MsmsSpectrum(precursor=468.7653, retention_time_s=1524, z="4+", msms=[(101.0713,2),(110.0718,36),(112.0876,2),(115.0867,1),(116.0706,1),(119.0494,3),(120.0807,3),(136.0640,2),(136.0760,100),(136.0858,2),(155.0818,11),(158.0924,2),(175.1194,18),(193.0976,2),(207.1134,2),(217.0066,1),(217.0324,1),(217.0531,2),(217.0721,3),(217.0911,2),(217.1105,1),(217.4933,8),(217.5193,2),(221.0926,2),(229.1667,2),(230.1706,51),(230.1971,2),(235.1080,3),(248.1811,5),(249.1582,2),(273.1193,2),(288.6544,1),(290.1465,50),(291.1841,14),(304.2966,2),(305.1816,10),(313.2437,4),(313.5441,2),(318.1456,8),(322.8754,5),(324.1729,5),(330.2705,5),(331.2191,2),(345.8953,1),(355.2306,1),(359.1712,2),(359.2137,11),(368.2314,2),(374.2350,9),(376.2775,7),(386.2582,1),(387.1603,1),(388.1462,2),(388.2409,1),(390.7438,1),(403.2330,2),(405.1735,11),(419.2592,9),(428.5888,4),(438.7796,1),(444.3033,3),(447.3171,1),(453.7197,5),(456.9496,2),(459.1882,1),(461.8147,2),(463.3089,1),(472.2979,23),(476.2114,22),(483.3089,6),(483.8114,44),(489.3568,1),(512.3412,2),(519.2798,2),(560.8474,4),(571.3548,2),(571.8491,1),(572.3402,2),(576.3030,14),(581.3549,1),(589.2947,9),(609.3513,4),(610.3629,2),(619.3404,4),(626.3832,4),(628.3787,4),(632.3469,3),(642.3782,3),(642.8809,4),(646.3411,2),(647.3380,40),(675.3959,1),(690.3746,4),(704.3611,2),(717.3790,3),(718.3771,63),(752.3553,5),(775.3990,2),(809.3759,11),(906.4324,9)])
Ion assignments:
175.1194 y1
290.1465 y2
405.1735 y3
476.2114 y4
589.2947 y5
752.3553 y6
809.3759 y7
906.4324 y8
453.7197 y8 2+
632.3469 y9 2+
359.2137 b1
472.2979 b2
609.3513 b3
305.1816 b3 2+
483.8114 b4 2+
322.8754 b4 3+
355.2306 b5 3+
560.8474 b6 2+
374.2350 b6 3+
642.3782 b7 2+
428.5888 b7 3+
158.0924 y1-NH3
273.1193 y2-NH3
387.1603 y3-H2O
388.1462 y3-NH3
459.1882 y4-NH3
331.2191 a1
444.3033 a2
155.0818 internal PG
193.0976 internal GY-CO
221.0926 internal GY
318.1456 internal PGY
512.3412 internal K(tmt)PG
110.0718 immonium H
112.0876 immonium R-NH3
136.0760 immonium Y
230.1706 tag ion
642.8809 b7 2+ 13C
Putative peptide: (tmt)-EIHK(tmt)PGYLAN(deam)DR - 99%
Modified residues: a TMT 6/10/11-plex tag on the N-terminus, a TMT 6/10/11-plex tag on K4 and deamidation on N10 | Monoisotopic mass: 1871.0307 Da | Backbone bonds with an ion: 11 of 11

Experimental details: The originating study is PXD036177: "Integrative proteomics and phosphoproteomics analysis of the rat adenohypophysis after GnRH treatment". Sample: Rattus norvegicus. The sample: material: adenohypophysis; multiplexed conditions: negative control and GnRH (gonadorelin) treated. Protease used: trypsin. Instrument: Q Exactive HF (fragmentation by HCD).